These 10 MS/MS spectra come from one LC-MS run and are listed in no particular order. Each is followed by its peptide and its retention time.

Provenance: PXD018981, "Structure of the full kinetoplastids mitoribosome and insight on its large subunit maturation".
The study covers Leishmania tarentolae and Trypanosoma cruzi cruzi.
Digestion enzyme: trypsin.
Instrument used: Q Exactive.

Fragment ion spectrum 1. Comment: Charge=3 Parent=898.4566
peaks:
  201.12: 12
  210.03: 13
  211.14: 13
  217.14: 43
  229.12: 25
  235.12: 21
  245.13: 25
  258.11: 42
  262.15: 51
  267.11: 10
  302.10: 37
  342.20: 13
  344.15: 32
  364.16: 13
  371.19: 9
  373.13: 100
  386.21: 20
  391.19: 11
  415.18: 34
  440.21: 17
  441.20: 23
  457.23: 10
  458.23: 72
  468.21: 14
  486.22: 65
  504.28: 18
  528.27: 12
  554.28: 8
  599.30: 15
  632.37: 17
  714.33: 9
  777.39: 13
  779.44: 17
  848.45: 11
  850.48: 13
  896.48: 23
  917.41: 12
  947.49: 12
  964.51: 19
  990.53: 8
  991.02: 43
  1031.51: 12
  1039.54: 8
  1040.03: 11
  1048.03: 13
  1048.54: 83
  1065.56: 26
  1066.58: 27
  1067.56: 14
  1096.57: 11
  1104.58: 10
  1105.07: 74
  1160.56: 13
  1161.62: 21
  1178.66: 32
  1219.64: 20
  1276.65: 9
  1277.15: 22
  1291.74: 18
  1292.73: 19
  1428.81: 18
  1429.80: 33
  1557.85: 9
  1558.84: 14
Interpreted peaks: DL-CO internal 201.12, DL internal 229.12, PH internal 235.12, b3 258.11, y2 262.15, HE internal 267.11, ADD internal 302.10, DLL internal 342.20, DDL internal 344.15, PHE internal 364.16, b4 373.13, y3 391.19, ADDL internal 415.18, DDLL internal 457.23, a5 458.23, b5-H2O 468.21, b5 486.22, y4 504.28, b6 599.30, y5 632.37, b7 714.33, y6 779.44, y7 850.48, y15^2 896.48, y8-NH3 947.49, y8 964.51, y17^2 990.53, b19^2 1031.51, y18^2 1048.03, y9-NH3 1048.54, y9 1065.56, y9 isotope 1066.58, y19^2 1104.58, y10-NH3 1161.62, y10 1178.66, y11 1291.74, y11 isotope 1292.73, y12 1428.81, y13 1557.85, y13 isotope 1558.84
Peptide call: AADDLLDSTPHEHLLTNAFKLESR
Confidence: 0.99
Competing matches: none in contention
RT: 119.0 min

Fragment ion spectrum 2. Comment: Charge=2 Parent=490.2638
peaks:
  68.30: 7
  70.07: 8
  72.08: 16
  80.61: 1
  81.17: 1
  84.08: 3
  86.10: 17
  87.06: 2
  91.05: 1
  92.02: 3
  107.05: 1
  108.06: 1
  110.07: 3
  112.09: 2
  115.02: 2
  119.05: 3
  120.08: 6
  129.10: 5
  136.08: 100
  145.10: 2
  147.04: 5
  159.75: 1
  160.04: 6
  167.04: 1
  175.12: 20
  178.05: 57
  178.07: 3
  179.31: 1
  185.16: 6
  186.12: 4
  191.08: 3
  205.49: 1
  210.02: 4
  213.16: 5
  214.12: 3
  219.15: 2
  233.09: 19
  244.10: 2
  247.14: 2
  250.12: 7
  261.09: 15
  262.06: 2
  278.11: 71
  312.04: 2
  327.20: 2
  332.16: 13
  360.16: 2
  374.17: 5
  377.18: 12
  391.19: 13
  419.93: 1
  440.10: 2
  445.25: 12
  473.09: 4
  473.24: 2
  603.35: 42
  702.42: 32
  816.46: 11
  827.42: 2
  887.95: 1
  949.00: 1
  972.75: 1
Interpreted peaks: imm. V 72.08, imm. L/I 86.10, imm. N 87.06, imm. R-NH3 112.09, imm. Y 136.08, y1 175.12, VI-CO internal 185.16, NV-CO internal 186.12, VI internal 213.16, NV internal 214.12, a2 250.12, b2-NH3 261.09, b2 278.11, NVI internal 327.20, b3-NH3 360.16, y3-NH3 374.17, b3 377.18, y3 391.19, b4-NH3 473.24, y5 603.35, y6 702.42, y7 816.46
Peptide call: YNVIVSER
Confidence: 0.99
Competing matches: none in contention
RT: 61.2 min

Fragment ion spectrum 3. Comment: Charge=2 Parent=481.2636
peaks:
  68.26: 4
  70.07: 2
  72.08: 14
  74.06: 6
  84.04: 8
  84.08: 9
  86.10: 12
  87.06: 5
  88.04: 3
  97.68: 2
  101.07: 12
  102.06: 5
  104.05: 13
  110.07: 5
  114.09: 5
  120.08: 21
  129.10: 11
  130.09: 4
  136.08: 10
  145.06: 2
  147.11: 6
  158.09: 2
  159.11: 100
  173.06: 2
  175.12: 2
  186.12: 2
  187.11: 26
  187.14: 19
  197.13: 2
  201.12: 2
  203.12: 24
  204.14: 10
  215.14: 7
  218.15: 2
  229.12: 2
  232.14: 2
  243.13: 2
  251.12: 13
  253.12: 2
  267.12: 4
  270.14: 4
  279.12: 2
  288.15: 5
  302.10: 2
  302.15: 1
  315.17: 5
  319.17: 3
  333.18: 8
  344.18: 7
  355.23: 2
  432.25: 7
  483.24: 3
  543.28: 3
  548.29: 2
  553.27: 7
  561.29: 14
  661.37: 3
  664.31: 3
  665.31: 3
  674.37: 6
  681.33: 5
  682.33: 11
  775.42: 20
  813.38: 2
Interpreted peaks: imm. V 72.08, imm. T 74.06, imm. E-H2O 84.04, imm. K-NH3 84.08, imm. L/I 86.10, imm. E 102.06, y1-H2O 129.10, y1-NH3 130.09, y1 147.11, a2 159.11, y2-H2O 186.12, b2 187.11, TI-CO internal 187.14, TI-H2O internal 197.13, VT internal 201.12, y2 204.14, TI internal 215.14, EV internal 229.12, IE internal 243.13, b3-H2O 270.14, b3 288.15, y3-H2O 315.17, y3 333.18, TIE internal 344.18, y4 432.25, y5-H2O 543.28, y5 561.29, y6 674.37, y7 775.42
Peptide call: SVTIEVEGK
Confidence: 0.99
Competing matches: none in contention
RT: 54.0 min

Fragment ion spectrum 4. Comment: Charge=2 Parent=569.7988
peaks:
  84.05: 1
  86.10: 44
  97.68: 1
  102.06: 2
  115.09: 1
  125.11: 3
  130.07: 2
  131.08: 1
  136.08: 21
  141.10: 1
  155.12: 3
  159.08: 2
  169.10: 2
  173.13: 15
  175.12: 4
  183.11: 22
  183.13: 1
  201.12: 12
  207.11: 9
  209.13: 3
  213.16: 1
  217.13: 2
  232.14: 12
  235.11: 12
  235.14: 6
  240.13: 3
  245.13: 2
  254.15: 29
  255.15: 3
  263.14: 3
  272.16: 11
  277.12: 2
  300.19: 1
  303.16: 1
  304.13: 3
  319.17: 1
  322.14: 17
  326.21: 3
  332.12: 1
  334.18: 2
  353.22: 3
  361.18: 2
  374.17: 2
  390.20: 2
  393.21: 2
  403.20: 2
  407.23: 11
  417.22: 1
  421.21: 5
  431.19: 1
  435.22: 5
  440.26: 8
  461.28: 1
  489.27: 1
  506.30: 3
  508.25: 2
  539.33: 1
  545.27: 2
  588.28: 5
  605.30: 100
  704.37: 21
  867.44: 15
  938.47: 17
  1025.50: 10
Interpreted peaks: imm. E-H2O 84.05, imm. L/I 86.10, imm. E 102.06, SA-CO internal 131.08, imm. Y 136.08, SA internal 159.08, a2 173.13, y1 175.12, b2-H2O 183.11, b2 201.12, AY-CO internal 207.11, PF-CO internal 217.13, y2 232.14, AY internal 235.11, YV-CO internal 235.14, PF internal 245.13, b3-H2O 254.15, YV internal 263.14, b3 272.16, FE internal 277.12, y5^2 303.16, SAY-H2O internal 304.13, SAY internal 322.14, AYV internal 334.18, y3 361.18, PFE internal 374.17, a4 407.23, b4-H2O 417.22, SAYV internal 421.21, PFEG internal 431.19, b4 435.22, y4 508.25, y5-NH3 588.28, y5 605.30, y6 704.37, y7 867.44, y8 938.47, y9 1025.50
Peptide call: LSAYVPFEGR
Confidence: 0.99
Competing matches: none in contention
RT: 94.9 min

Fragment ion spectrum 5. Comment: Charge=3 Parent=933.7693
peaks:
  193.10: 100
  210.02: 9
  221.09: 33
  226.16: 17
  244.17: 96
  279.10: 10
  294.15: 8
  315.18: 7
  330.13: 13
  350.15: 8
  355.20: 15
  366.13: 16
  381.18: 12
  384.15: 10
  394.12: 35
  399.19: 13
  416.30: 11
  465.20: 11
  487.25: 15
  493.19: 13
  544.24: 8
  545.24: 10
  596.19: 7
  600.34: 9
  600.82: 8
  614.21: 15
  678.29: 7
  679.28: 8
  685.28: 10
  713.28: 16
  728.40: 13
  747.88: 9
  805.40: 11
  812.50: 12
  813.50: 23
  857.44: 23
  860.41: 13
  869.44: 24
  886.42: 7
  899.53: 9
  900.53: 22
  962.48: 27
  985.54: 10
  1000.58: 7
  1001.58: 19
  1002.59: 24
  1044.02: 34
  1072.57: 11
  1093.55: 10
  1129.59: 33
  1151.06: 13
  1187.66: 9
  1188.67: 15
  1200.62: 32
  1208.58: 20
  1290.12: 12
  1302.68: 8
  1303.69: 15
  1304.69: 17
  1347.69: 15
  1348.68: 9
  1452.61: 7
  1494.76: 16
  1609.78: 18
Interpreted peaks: a2 193.10, b2 221.09, y2-H2O 226.16, y2 244.17, YD internal 279.10, WK internal 315.18, DDV internal 330.13, YW internal 350.15, y3-H2O 355.20, b3 384.15, YDD internal 394.12, y4 487.25, YDDV internal 493.19, b5-H2O 596.19, y5 600.34, y11^2 600.82, b5 614.21, a6 685.28, b6 713.28, y6 728.40, y13^2 747.88, y14^2 805.40, y7 857.44, y15^2 869.44, y16^2 962.48, y8 985.54, y17^2 1044.02, y9 1072.57, y18^2 1093.55, y10 1129.59, y19^2 1151.06, y11 1200.62, y20^2 1208.58, y21^2 1290.12, y12 1347.69, b11 1452.61, y13 1494.76, y14 1609.78
Peptide call: GYYDDVYWKDFFAGSKEQLNEPK
Confidence: 0.99
Competing matches: none in contention
RT: 131.2 min

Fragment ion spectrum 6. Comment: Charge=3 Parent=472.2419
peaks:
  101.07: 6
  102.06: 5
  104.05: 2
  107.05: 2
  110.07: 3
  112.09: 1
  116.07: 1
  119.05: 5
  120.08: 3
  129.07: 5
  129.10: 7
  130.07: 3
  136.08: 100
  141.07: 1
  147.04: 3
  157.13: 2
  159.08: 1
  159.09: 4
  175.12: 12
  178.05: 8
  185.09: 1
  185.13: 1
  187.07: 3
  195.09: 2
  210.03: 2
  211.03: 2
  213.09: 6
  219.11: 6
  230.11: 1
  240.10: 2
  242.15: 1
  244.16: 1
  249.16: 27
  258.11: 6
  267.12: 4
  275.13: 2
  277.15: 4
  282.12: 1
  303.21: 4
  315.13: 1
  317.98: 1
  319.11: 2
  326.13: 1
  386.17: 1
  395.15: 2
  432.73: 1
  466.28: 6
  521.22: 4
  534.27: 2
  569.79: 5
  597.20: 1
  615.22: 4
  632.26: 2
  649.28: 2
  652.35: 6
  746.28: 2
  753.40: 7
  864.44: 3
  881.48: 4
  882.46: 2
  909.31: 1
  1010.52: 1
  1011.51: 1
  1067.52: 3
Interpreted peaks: imm. Q 101.07, imm. E 102.06, imm. R-NH3 112.09, AG internal 129.07, imm. Y 136.08, LA-CO internal 157.13, GE-CO internal 159.08, imm. W 159.09, y1 175.12, LA internal 185.13, GE internal 187.07, QT internal 230.11, EQ-H2O internal 240.10, LAG internal 242.15, a2 249.16, EQ internal 258.11, b2 277.15, y2 303.21, GEQ internal 315.13, AGEQ internal 386.17, y3 466.28, y8^2 534.27, y9^2 569.79, y4 652.35, y5 753.40, y6-NH3 864.44, y8 1067.52
Peptide call: YLAGEQTWYKR
Confidence: 0.99
Competing matches: none in contention
RT: 75.3 min

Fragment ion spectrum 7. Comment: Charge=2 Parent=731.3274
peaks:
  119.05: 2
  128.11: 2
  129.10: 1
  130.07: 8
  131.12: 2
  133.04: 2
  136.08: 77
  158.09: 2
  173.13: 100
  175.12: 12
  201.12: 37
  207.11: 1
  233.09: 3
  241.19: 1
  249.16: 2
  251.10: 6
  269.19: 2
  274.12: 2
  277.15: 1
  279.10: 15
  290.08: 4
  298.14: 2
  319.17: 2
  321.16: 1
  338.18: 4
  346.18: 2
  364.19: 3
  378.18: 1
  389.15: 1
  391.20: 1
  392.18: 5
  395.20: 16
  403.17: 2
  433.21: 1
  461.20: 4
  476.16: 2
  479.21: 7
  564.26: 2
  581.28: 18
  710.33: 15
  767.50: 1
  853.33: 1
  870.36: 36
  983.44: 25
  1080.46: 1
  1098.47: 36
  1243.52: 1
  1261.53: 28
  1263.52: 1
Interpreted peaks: imm. C(cam) 133.04, imm. Y 136.08, y1-NH3 158.09, a2 173.13, y1 175.12, b2 201.12, LY-CO internal 249.16, YD-CO internal 251.10, LC[Carbamidomethyl] internal 274.12, LY internal 277.15, YD internal 279.10, C[Carbamidomethyl]E internal 290.08, y2-NH3 321.16, y2 338.18, b3-H2O 346.18, b3 364.19, y3-NH3 378.18, DLC[Carbamidomethyl] internal 389.15, LYD internal 392.18, y3 395.20, LC[Carbamidomethyl]E internal 403.17, b4-H2O 461.20, C[Carbamidomethyl]EW internal 476.16, b4 479.21, y4-NH3 564.26, y4 581.28, y5 710.33, y6-NH3 853.33, y6 870.36, y7 983.44, y8-H2O 1080.46, y8 1098.47, y9-H2O 1243.52, y9 1261.53
Peptide call: SLYDLC[Carbamidomethyl]EWGYR
Confidence: 0.99
Competing matches: none in contention
RT: 130.7 min

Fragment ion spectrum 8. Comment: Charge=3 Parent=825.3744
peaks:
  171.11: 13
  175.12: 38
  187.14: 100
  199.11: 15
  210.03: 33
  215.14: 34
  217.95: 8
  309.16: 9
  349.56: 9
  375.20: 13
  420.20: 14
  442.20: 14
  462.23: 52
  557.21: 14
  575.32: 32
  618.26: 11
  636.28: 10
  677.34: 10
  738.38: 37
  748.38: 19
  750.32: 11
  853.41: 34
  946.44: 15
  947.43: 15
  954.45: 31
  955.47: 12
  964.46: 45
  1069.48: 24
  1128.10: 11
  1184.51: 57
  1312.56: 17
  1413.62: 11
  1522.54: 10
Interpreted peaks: PT-CO internal 171.11, y1 175.12, a2 187.14, PT internal 199.11, b2 215.14, y3 375.20, PHNA internal 420.20, PTQD internal 442.20, y4 462.23, y5 575.32, b6 677.34, y6 738.38, b7 748.38, y7 853.41, b9-H2O 946.44, b9-NH3 947.43, y8 954.45, b9 964.46, y9 1069.48, y10 1184.51, y11 1312.56, y12 1413.62
Peptide call: TLNPHNASEPTQDDTDYLSAER
Confidence: 0.99
Competing matches: none in contention
RT: 81.0 min

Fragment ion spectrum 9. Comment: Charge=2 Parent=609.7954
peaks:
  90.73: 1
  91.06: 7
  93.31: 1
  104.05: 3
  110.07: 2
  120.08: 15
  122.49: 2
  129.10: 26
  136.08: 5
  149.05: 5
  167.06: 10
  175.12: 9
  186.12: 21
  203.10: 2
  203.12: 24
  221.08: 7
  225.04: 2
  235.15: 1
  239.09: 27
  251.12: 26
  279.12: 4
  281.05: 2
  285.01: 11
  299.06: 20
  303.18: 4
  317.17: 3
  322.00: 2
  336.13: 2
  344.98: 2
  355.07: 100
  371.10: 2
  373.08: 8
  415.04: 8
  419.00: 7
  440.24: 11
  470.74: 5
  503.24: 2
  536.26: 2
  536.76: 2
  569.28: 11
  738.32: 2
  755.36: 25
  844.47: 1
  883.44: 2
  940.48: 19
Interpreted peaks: imm. M 104.05, imm. H 110.07, imm. F 120.08, y1 175.12, a2 251.12, b2 279.12, y2 303.18, MGK internal 317.17, b3 336.13, y3 440.24, y7^2 470.74, MGKW internal 503.24, y8^2 536.26, y8^2 isotope 536.76, y4 569.28, y5-NH3 738.32, y5 755.36, y6 883.44, y7 940.48
Peptide call: FMGKWEHQR
Confidence: 0.99
Competing matches: none in contention
RT: 51.7 min

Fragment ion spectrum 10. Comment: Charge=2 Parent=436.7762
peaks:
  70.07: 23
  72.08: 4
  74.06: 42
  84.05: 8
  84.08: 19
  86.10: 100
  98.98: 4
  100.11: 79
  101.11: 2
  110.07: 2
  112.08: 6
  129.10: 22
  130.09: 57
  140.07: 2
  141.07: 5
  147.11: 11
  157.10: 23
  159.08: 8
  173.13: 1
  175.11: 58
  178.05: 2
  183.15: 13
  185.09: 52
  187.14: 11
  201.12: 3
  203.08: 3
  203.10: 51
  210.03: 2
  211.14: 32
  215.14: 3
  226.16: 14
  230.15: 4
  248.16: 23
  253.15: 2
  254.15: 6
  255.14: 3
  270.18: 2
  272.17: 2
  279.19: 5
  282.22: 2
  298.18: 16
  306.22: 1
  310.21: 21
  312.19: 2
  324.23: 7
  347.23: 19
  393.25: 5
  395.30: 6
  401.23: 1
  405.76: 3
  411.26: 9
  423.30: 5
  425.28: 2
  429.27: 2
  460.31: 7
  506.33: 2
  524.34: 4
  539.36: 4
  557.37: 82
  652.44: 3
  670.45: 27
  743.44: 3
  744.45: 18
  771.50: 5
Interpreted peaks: imm. P 70.07, imm. V 72.08, a1 74.06, imm. K-NH3 84.08, imm. L/I 86.10, y1-H2O 129.10, y1-NH3 130.09, y1 147.11, VT-CO internal 173.13, a2 175.11, LP-CO internal 183.15, b2-H2O 185.09, TL-CO internal 187.14, VT internal 201.12, b2 203.10, LP internal 211.14, TL internal 215.14, y2-H2O 230.15, y2 248.16, y5-H2O^2 270.18, y5^2 279.19, b3-H2O 298.18, PLV internal 310.21, TLP internal 312.19, LPL internal 324.23, y3 347.23, PLVT internal 411.26, LPLV internal 423.30, y4 460.31, y5-H2O 539.36, y5 557.37, y6-H2O 652.44, y6 670.45, y7 771.50
Peptide call: TTLPLVTK
Confidence: 0.99
Competing matches: none in contention
RT: 66.9 min